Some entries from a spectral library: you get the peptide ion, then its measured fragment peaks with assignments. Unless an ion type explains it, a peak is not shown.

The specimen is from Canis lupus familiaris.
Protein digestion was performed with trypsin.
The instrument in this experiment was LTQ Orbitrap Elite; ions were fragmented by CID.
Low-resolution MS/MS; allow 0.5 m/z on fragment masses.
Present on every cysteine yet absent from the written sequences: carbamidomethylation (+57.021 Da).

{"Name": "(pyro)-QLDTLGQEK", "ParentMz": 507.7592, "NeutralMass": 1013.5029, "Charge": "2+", "ms2": [[258.13,0.04,"y2-H2O"],[276.25,0.10,"y2"],[312.11,0.02,"a3"],[340.27,0.11,"b3"],[404.18,0.08,"y3"],[423.23,0.05,"b4-H2O"],[441.21,0.41,"b4"],[444.29,0.02,"y4-NH3"],[461.27,1.00,"y4"],[462.28,0.10,"y4 iso1"],[498.68,0.38,"parent-H2O++"],[526.27,0.08,"a5"],[536.24,0.34,"b5-H2O"],[554.23,0.58,"b5"],[555.26,0.05,"b5 iso1"],[574.33,0.31,"y5"],[575.31,0.05,"y5 iso1"],[611.42,0.08,"b6"],[675.48,0.10,"y6"],[676.45,0.03,"y6 iso1"],[739.46,0.07,"b7"],[868.41,0.11,"b8"]]}
Confidence: 0.99

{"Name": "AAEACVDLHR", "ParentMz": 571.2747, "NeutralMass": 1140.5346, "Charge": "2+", "ms2": [[312.22,0.09,"y2"],[343.21,0.11,"b4"],[425.37,0.35,"y3"],[435.93,0.44,"y7++"],[500.42,0.33,"y8++"],[503.44,0.25,"b5"],[535.86,0.24,"y9++"],[540.28,0.49,"y4"],[561.98,1.00,"parent-H2O++"],[639.47,0.36,"y5"],[640.42,0.11,"y5 iso1"],[717.45,0.27,"b7"],[870.53,0.29,"y7"],[871.52,0.18,"y7 iso1"],[967.53,0.13,"b9"],[999.69,0.28,"y8"]]}
Confidence: 0.99

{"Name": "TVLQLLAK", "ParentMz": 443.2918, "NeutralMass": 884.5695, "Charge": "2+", "ms2": [[129.15,0.03,"y1-H2O"],[173.13,0.17,"a2"],[201.16,0.35,"b2"],[218.23,0.08,"y2"],[331.21,0.03,"y3"],[343.22,0.06,"y6++"],[572.48,0.10,"y5"],[685.54,1.00,"y6"],[686.51,0.23,"y6 iso1"],[722.61,0.05,"b7-NH3"],[739.65,0.02,"b7"]]}
Confidence: 0.98

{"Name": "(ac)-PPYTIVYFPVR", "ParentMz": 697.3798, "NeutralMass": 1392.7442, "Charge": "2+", "ms2": [[341.26,0.10,"y5++"],[371.18,0.62,"y3"],[483.21,0.39,"b4-H2O"],[484.36,0.12,"b4-H2O iso1"],[501.27,0.23,"b4"],[518.24,1.00,"y4"],[519.31,0.25,"y4 iso1"],[570.38,0.08,"y9-H2O++"],[596.32,0.96,"b5-H2O"],[597.34,0.16,"b5-H2O iso1"],[614.34,0.18,"b5"],[681.42,0.96,"y5"],[682.30,0.14,"y5 iso1"],[688.24,0.56,"parent-H2O++"],[780.41,0.84,"y6"],[781.52,0.20,"y6 iso1"],[876.44,0.80,"b7"],[877.36,0.12,"b7 iso1"],[893.58,0.12,"y7"],[994.66,0.08,"y8"],[1023.57,0.34,"b8"],[1254.78,0.09,"y10"]]}
Confidence: 0.99

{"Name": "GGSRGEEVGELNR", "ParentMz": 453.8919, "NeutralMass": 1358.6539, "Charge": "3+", "ms2": [[289.12,0.19,"y2"],[344.36,0.13,"y6++"],[358.28,0.14,"b4"],[386.67,0.37,"b8++"],[402.33,0.42,"y3"],[415.24,0.32,"b5 or b9++"],[480.00,0.27,"b10++"],[531.28,0.28,"y4"],[536.37,0.19,"b11++"],[588.31,1.00,"y5"],[589.41,0.26,"y5 iso1"],[673.29,0.09,"b7"],[772.48,0.20,"b8"],[773.38,0.09,"b8 iso1"]]}
Confidence: 0.99